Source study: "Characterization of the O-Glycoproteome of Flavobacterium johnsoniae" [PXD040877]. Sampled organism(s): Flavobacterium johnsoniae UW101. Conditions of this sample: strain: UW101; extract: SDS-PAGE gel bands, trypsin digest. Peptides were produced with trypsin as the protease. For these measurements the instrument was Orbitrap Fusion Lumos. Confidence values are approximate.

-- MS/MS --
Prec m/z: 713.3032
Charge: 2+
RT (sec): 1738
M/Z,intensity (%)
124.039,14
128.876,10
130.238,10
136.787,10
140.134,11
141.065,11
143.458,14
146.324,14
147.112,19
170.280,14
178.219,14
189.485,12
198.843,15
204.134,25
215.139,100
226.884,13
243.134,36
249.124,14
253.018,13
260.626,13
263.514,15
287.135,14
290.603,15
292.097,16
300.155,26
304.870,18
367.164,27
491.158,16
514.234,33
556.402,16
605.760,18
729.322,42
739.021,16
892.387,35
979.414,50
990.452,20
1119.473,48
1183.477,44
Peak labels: [(147.11, "y1+"), (204.13, "y2+"), (367.16, "y3+"), (514.23, "y4+"), (729.32, "y6+"), (892.39, "y7+"), (979.41, "y8+"), (1183.48, "y10+"), (243.13, "b2+"), (300.16, "b3+"), (1119.47, "y10-CH4SO+"), (215.14, "a2+"), (292.10, "GM[Oxidation]S internal")]
Candidate sequences: {"LEGM[Oxidation]SYSQFM[Dioxidation]GK": "90%"}
Error: -2.4 ppm | Matched intensity: 59% | Source protein: Large ribosomal subunit protein bL20 (rplT, A5FP04) | Observed mass: 1424.592 Da | Stretches of unproven order: L1-E2, S7-Q8